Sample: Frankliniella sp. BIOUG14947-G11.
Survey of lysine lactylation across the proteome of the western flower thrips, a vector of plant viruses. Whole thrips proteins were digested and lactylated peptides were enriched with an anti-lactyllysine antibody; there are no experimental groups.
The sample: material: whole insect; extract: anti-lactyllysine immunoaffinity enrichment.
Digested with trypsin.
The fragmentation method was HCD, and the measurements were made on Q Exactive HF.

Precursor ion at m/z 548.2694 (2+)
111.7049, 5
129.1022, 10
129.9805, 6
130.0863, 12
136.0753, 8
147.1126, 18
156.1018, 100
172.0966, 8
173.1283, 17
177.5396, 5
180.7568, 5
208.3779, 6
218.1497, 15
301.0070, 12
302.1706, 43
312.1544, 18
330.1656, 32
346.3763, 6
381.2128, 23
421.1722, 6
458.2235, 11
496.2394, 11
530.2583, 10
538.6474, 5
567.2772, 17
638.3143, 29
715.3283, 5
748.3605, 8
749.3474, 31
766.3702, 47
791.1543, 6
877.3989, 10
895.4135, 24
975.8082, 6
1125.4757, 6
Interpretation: K(+72.02)EQAADYAK [0.90]
Formula: C47H74N12O18
Calculated mass: 1094.5244 Da
Matched intensity: 68%
Neutral mass: 1094.524 Da
Order not shown by the fragments: none
Labelled peaks:
111.7049, 5 = ?
129.1022, 10 = y1-H2O
129.9805, 6 = ?
130.0863, 12 = y1-NH3
136.0753, 8 = immonium Y
147.1126, 18 = y1
156.1018, 100 = ?
172.0966, 8 = ?
173.1283, 17 = a1
177.5396, 5 = ?
180.7568, 5 = ?
208.3779, 6 = ?
218.1497, 15 = y2
301.0070, 12 = ?
302.1706, 43 = a2
312.1544, 18 = b2-H2O
330.1656, 32 = b2
346.3763, 6 = ?
381.2128, 23 = y3
421.1722, 6 = internal AADY
458.2235, 11 = b3
496.2394, 11 = y4
530.2583, 10 = ?
538.6474, 5 = ?
567.2772, 17 = y5
638.3143, 29 = y6
715.3283, 5 = b6
748.3605, 8 = y7-H2O
749.3474, 31 = y7-NH3
766.3702, 47 = y7
791.1543, 6 = ?
877.3989, 10 = y8-H2O
895.4135, 24 = y8
975.8082, 6 = ?
1125.4757, 6 = ?